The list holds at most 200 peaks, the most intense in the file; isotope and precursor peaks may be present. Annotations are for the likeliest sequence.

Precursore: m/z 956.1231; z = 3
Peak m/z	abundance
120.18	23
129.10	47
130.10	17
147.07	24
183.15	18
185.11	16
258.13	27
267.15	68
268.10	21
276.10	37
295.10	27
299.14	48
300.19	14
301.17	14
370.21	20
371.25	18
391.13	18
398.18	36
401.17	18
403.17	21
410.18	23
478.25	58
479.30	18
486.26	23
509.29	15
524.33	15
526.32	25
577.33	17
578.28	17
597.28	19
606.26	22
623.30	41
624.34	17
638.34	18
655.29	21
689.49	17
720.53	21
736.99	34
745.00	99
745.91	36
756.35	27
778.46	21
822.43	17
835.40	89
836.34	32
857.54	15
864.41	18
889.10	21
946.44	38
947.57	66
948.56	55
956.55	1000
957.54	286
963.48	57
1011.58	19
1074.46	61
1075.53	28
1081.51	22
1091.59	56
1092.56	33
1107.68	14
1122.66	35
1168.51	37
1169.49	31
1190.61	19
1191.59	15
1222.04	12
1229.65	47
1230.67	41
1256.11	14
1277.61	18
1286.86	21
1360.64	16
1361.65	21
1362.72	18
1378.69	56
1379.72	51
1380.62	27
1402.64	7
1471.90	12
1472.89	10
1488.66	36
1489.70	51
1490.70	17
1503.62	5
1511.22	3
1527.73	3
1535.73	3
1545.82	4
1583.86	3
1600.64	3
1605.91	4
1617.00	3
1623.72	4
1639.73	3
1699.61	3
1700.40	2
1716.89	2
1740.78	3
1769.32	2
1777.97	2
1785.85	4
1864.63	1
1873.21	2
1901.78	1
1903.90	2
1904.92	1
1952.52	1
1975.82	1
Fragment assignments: y1+ +K 147.07, y2+ +E 276.10, y3+ +D 391.13, y4+ +S 478.25, y5+ +V 577.33, y7+ +SN 778.46, y8+ +G 835.40, y9+ +Q 963.48, y10+ +Q 1091.59, y11+ +V 1190.61, y14+ +PSN 1488.66, y14++ 745.00, y17+ +SPL 1785.85, y21++ 1122.66, y24++ +DNV 1286.86, b2+ +FF 295.10, b3+ +D 410.18, b4+ +N 524.33, b5+ +V 623.30, b9+ 1081.51, b10+ +S 1168.51, b12+ +PL 1378.69, b17+ 1903.90, y1-H2O+ 129.10, y2-H2O+ 258.13, y9-NH3+ 946.44, y10-NH3+ 1074.46, y15-H2O+ 1583.86, y24-H2O++ 1277.61, b5-NH3+ 606.26, b12-NH3+ 1361.65, b14-NH3+ 1545.82, a2+ 267.15, immonium F 120.18, y4+ M+1 479.30, b5+ M+1 624.34, y8+ M+1 836.34, y10-NH3+ M+1 1075.53, y10+ M+1 1092.56, b10+ M+1 1169.49, y11+ M+1 1191.59, b12-NH3+ M+1 1362.72, b12+ M+1 1379.72, b17+ M+1 1904.92
Proposed sequence: FFDNVTNKDSPLPSNVQQGSNVSDEK [confident, 99%]
PTMs: none; Molecular formula: C122H188N34O46; Theoretical neutral mass: 2865.3417 Da; Bonds covered: 17 of 25; Taxon: Homo sapiens

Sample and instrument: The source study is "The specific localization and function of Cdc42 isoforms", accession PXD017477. The analysed material came from Homo sapiens. Sample conditions: strain: HEK; material: cell lysate; extract: GFP-Trap immunoprecipitation, on-bead trypsin/LysC digest; time: 2 days after transfection. Enzyme: trypsin. The fragmentation method was HCD, and the measurements were made on Orbitrap Fusion. The fragment scans are low resolution (about ±0.5 m/z).